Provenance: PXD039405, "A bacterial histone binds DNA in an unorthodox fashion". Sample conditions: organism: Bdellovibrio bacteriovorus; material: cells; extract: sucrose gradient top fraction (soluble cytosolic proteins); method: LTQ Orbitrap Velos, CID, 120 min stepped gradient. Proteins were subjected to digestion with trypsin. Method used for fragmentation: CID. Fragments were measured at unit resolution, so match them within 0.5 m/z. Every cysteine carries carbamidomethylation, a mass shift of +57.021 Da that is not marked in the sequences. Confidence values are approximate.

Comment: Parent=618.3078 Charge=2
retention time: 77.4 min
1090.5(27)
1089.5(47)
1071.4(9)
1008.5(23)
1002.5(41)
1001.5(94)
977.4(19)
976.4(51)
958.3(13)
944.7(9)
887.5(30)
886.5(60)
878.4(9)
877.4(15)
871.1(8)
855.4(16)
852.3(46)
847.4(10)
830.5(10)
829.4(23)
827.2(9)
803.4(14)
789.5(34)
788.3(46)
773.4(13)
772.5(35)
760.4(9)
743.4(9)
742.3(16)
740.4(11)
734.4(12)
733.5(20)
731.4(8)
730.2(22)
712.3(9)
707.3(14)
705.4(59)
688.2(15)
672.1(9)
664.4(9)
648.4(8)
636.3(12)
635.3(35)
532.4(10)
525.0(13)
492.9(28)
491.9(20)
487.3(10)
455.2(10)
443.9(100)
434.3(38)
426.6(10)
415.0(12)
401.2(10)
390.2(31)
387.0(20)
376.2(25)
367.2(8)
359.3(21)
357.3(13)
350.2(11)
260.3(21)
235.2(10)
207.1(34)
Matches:
  SFDGGHEFVLK	near certain
Theoretical neutral mass: 1234.5982 Da
Protein match: ABC transporter ATP-binding protein (B9G79_03765, A0A1Z3N5K3)
Protein positions: 15-25
Organism: Bdellovibrio bacteriovorus
Measured neutral mass: 1234.601 Da
Order not fixed by the main ion series: S1-F2
Fragment assignments: y8++ at 443.9, y9 at 1001.5, y8 at 886.5, b9 at 976.4, b10 at 1089.5, y9 iso1 at 1002.5, y6 at 772.5, y5 at 635.3, a2 at 207.1, y8 iso1 at 887.5, b10 iso1 at 1090.5, y7 at 829.4, b7 at 730.2, y3 at 359.3, y2 at 260.3, b9 iso1 at 977.4, b8 at 877.4, b9-H2O at 958.3, y6 iso1 at 773.4, y5 iso1 at 636.3, b3 at 350.2, y7 iso1 at 830.5, b2 at 235.2, b7-H2O at 712.3, b8 iso1 at 878.4, b10-H2O at 1071.4, b7 iso1 at 731.4